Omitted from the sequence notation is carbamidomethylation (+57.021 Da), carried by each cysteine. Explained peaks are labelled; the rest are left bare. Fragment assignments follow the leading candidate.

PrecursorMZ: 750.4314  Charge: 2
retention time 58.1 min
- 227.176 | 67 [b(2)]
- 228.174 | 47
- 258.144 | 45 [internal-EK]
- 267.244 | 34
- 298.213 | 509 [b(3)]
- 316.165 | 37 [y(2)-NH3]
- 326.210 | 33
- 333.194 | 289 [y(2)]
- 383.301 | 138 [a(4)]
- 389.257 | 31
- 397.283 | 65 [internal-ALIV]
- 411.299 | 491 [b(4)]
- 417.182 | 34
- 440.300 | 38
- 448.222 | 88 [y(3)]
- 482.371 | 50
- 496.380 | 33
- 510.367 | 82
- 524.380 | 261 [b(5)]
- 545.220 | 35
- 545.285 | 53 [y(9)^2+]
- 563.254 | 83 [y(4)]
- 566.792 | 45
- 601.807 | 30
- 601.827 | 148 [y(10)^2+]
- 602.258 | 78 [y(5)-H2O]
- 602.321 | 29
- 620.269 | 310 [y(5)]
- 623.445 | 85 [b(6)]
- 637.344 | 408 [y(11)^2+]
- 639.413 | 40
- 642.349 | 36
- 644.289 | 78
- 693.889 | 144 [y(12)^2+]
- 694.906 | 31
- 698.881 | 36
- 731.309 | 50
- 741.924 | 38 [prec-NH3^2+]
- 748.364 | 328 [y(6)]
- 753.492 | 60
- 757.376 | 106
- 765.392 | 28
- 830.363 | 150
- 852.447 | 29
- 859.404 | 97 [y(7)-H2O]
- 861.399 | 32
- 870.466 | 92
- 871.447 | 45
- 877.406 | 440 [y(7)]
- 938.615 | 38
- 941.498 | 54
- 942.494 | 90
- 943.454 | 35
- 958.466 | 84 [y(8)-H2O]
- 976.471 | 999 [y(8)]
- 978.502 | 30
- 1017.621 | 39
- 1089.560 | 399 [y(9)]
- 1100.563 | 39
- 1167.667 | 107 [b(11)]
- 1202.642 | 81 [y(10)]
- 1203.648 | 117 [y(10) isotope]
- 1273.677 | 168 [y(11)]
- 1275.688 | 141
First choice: LIALIVEKGDDWK
Certainty: 40%
Alternatives: LIALLVEKGDDWK (prob. 40%); LIAILVEKGDDWK (prob. 20%)
Leucine and isoleucine cannot be told apart here.

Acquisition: Sampled organism(s): Adineta vaga. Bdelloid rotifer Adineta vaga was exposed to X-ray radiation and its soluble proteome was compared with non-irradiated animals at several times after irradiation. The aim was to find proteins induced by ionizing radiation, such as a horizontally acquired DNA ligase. Recorded for this sample: material: whole animal soluble protein extract. Digestion enzyme: trypsin. The instrument used was timsTOF Pro.